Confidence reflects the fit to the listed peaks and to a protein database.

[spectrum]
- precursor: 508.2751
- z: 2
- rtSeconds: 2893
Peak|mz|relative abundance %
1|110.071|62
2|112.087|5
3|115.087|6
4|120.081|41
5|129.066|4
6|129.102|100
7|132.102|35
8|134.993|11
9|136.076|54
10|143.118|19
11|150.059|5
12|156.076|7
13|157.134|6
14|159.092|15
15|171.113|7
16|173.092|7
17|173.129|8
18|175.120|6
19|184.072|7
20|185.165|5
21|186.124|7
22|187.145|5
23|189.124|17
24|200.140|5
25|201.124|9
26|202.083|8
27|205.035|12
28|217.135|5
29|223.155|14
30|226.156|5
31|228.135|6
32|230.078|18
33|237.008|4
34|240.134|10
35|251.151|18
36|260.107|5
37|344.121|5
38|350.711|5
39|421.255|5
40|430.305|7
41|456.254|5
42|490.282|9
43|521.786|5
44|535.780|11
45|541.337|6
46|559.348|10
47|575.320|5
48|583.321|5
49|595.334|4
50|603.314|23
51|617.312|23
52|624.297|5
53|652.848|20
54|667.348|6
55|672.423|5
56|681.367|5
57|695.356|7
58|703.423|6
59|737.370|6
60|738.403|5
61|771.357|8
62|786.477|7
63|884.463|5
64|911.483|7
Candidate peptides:
1. NDNLEKGLL: 90%
Modifications: none; Elemental formula: C43H74N12O16; Calculated monoisotopic mass: 1014.5346 Da; Precursor error: +1.1 ppm; Share of listed intensity explained: 15%; Backbone bonds with an ion: 6 of 8; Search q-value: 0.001; Organism: Homo sapiens
Labelled peaks: 132.102 [y1], 202.083 [a2], 230.078 [b2], 344.121 [b3], 430.305 [y4], 541.337 [y5-H2O], 559.348 [y5], 672.423 [y6], 771.357 [b7], 786.477 [y7], 884.463 [b8]

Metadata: The study's record names Escherichia coli and Homo sapiens. Sample conditions: strain: A549; material: cells. Note that the peptides were measured with no protease digestion. Fragmentation was carried out by HCD, with Orbitrap Exploris 480 as the instrument.